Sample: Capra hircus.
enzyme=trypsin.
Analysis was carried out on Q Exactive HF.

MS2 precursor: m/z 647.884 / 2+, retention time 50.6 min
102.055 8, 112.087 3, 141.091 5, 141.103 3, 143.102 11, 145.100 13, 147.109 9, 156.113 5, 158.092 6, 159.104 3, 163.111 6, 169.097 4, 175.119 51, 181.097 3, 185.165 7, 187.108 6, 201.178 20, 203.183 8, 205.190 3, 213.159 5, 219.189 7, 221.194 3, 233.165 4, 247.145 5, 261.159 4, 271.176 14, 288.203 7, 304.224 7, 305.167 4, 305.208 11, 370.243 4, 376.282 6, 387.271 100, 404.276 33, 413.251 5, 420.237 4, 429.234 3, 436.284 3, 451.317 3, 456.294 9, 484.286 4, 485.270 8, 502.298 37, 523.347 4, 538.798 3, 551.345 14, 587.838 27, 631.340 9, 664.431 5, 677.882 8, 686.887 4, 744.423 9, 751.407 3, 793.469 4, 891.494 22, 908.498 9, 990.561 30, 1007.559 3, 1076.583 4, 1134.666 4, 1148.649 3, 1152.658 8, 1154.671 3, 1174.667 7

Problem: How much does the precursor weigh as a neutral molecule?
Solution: 1293.753 Da, where the mass equals 2 times (m/z − 1.00728).

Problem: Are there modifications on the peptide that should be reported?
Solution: Yes. Modification list: an iTRAQ 8-plex tag on the N-terminus and deamidation on N5.

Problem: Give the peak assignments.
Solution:
| m/z | ion |
|---|---|
| 102.055 | immonium E |
| 112.087 | immonium R-NH3 |
| 158.092 | y1-NH3 |
| 175.119 | y1 |
| 185.165 | int(VI-CO) |
| 213.159 | int(VI) |
| 233.165 | int(FL-CO) |
| 261.159 | int(FL) |
| 271.176 | y2-NH3 |
| 288.203 | y2 |
| 370.243 | y3-NH3 |
| 376.282 | a1 |
| 387.271 | y3 |
| 404.276 | b1 |
| 484.286 | y4-H2O |
| 485.270 | y4-NH3 |
| 502.298 | y4 |
| 523.347 | a2 |
| 551.345 | b2 |
| 631.340 | y5 |
| 664.431 | b3 |
| 744.423 | y6 |
| 793.469 | b4 |
| 891.494 | y7 |
| 908.498 | b5 |
| 1007.559 | b6 |

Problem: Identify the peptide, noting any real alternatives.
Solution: (+304.21)-VFLEN(+0.98)VIR [0.99]

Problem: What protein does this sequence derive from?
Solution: Histone H4 (A0A8C2Y0Q5), residues 157 to 164; the same sequence is also encoded elsewhere (other genes: 2).

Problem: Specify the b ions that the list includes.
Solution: b1, b2, b3, b4, b5 and b6.